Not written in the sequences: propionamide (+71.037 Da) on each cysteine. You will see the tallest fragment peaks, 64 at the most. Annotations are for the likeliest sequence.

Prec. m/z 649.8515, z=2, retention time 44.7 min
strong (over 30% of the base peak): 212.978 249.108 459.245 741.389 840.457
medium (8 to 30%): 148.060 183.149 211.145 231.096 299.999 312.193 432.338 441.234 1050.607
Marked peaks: y1 +E 148.060, y2 +T 249.108, y4 +PL 459.245, b7 741.389, b8 +V 840.457, y2-H2O 231.096, y4-H2O 441.234, PL-CO internal 183.149, PL internal 211.145, PLT internal 312.193
First choice: VALRGEDVPLTE (very likely)
Mods: none
Formula: C56H95N15O20
Monoisotopic mass: 1297.6878 Da
Precursor error: +0.5 ppm
Share of listed intensity explained: 83%
Bond coverage: 4 of 11

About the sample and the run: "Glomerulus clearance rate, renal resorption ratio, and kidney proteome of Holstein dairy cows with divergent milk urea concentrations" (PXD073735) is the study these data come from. Taxonomy: Bos taurus. Recorded for this sample: strain: German Holstein; material: kidney cortex and medulla; medium: total mixed ration, 15% crude protein. For digestion, trypsin was used. MS used: Q Exactive HF.